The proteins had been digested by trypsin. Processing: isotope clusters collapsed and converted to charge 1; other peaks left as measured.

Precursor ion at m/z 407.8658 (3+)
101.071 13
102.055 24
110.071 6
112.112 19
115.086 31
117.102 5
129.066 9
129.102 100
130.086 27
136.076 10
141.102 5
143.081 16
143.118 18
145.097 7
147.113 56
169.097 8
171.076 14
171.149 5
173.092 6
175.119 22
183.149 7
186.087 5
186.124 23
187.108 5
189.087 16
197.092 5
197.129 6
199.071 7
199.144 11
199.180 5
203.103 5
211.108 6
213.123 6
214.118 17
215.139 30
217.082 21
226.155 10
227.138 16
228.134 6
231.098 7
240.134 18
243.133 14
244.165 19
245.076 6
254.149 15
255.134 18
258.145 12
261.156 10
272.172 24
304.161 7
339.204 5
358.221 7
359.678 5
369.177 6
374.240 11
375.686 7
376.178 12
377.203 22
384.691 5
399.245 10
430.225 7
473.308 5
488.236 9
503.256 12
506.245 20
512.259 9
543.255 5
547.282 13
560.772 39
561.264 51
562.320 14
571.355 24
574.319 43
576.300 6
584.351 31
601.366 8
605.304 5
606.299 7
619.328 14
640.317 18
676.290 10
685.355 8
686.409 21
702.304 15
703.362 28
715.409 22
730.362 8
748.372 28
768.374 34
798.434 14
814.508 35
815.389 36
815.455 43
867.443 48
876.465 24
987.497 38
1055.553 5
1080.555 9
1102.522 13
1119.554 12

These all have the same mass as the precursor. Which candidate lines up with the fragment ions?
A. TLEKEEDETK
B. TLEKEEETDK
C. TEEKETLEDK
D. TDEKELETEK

D

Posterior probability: 0.99
Assignments: 129.102 y(1)-H2O; 147.113 y(1); 560.772 y(9)²⁺; 987.497 y(8)-H2O; 748.372 y(6); 130.086 y(1)-NH3; 102.055 imm(E); 876.465 y(7); 377.203 y(3); 217.082 b(2); 506.245 y(4); 189.087 a(2); 619.328 y(5); 1102.522 y(9)-H2O; 503.256 y(8)²⁺; 258.145 y(2)-H2O; 488.236 y(4)-H2O; 730.362 y(6)-H2O; 199.071 b(2)-H2O; 430.225 y(7)-NH3²⁺